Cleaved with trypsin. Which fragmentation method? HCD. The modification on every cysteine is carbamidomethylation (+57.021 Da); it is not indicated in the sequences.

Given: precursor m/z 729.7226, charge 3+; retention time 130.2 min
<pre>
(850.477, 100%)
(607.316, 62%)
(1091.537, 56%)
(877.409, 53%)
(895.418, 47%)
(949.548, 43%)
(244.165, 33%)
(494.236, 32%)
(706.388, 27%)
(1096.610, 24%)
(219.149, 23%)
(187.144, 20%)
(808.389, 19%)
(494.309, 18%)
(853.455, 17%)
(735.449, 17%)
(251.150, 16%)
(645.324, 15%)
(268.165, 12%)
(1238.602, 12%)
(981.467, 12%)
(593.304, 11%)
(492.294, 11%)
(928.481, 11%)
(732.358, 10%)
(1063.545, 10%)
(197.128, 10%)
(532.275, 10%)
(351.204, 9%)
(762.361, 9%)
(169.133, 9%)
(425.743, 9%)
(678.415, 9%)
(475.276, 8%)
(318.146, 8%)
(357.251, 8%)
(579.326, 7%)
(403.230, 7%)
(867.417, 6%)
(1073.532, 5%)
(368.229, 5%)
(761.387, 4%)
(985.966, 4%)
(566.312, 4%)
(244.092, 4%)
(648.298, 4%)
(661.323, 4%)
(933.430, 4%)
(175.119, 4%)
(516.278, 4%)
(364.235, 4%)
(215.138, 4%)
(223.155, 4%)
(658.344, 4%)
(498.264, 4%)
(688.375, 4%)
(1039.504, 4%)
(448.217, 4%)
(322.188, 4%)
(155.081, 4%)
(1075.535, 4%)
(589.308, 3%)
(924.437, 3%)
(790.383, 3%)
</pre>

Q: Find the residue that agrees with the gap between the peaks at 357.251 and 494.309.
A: For a gap of 137.058, the match is histidine (H), with residue mass 137.059.

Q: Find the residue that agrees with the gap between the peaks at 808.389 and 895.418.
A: The distance between the peaks is 87.029, which fits the residue mass of serine (S), 87.032.

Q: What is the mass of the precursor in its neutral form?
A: 2186.146 Da, obtained as 3 × (m/z − 1.00728).

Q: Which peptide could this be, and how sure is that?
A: YPGLTFESPVFVN[Deamidated]GAIHLPK
Chance of being right: 0.98
Alternatives: none close

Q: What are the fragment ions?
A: y8 850.48, b10 1091.54, b8-H2O 877.41, b8 895.42, y9 949.55, y2 244.17, y10 1096.61, LT-CO internal 187.14, b7 808.39, y4 494.31, y7 735.45, IH internal 251.15, PGLTFE internal 645.32, PGL internal 268.17, b11 1238.60, a10 1063.55, PV internal 197.13, b5 532.28, PV-CO internal 169.13, y8²⁺ 425.74, y9²⁺ 475.28, b3 318.15, y3 357.25, a8 867.42, b10-H2O 1073.53, y7²⁺ 368.23, N[Deamidated]GA internal 244.09, PGLTF internal 516.28, IHL internal 364.24, LT internal 215.14, IH-CO internal 223.16, AIH internal 322.19, PG internal 155.08, b7-H2O 790.38

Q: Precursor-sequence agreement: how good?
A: +2.2 ppm, based on a calculated m/z of 729.7210.

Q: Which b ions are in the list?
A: b3, b5, b7, b8, b10 and b11.

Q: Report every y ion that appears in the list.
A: y2, y3, y4, y7, y8, y9 and y10.

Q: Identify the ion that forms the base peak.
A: The signal at m/z 850.477 is annotated y8: the last 8 residues (NGAIHLPK), charge 1+.